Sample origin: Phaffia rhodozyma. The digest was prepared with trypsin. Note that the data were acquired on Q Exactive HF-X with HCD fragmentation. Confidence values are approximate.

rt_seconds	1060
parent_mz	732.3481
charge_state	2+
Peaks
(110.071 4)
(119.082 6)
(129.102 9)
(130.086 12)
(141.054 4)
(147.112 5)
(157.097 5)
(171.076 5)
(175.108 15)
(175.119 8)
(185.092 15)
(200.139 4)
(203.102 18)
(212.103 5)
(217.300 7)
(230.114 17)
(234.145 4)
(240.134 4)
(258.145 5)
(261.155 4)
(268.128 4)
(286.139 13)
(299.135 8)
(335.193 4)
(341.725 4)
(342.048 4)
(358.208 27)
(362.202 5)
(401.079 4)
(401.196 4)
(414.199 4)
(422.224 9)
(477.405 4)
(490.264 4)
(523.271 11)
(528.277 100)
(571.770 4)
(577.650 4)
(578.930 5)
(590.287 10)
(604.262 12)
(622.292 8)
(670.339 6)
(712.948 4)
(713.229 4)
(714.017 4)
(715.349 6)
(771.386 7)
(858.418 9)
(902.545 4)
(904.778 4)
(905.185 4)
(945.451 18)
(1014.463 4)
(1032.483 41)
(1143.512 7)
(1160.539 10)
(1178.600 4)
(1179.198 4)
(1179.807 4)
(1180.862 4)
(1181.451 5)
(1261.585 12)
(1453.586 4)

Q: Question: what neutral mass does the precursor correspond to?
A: 1462.682 Da, calculated as (m/z − 1.00728) × 2.

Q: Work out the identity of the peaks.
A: 147.112 [y1 +K], 234.145 [y2 +S], 335.193 [y3 +T], 422.224 [y4 +S], 523.271 [y5 +T], 670.339 [y6 +F], 771.386 [y7 +T], 858.418 [y8 +S], 945.451 [y9 +S], 1032.483 [y10 +S], 1160.539 [y11 +Q], 1261.585 [y12 +T], 203.102 [b2 +TT], 129.102 [y1-H2O], 130.086 [y1-NH3], 1014.463 [y10-H2O], 1143.512 [y11-NH3], 571.770 [y11-H2O^2], 622.292 [y12-H2O^2], 185.092 [b2-H2O], 286.139 [b3-H2O], 414.199 [b4-H2O], 175.108 [a2], 212.103 [int TQ-H2O], 230.114 [int TQ]

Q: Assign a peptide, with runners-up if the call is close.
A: TTTQSSSTFTSTSK (99%)